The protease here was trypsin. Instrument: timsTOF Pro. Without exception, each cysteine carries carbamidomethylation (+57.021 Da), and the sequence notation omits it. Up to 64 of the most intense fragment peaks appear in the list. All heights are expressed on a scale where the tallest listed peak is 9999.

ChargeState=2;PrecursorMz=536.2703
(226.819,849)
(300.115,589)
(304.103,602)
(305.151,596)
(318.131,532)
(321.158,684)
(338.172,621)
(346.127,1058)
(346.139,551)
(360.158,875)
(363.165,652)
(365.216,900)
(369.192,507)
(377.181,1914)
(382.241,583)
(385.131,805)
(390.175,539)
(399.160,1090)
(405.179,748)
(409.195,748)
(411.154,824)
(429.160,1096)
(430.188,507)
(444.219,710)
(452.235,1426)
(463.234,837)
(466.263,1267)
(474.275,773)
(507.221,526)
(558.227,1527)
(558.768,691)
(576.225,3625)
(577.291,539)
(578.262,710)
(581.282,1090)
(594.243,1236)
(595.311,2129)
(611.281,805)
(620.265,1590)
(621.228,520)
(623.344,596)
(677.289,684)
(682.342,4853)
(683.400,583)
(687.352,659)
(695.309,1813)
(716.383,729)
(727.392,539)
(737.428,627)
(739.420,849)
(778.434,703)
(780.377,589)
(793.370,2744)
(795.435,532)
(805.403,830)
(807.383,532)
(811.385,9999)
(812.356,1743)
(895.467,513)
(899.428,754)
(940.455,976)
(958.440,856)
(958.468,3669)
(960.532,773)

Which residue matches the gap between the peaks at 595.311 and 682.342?
The gap comes to 87.031. The residue that fits is serine (S), residue mass 87.032.

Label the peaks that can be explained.
318.131  internal-SET
346.127  internal-ESE
365.216  y_3
466.263  y_4
577.291  y_5-H2O
595.311  y_5
682.342  y_6
793.370  y_7-H2O
811.385  y_7
940.455  y_8-H2O
958.440  y_8

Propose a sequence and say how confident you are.
LFESETFAK (99%)

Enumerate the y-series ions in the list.
y3, y4, y5, y6, y7 and y8.

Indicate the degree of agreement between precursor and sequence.
The mass error is -2.2 ppm, as the calculated m/z is 536.2715.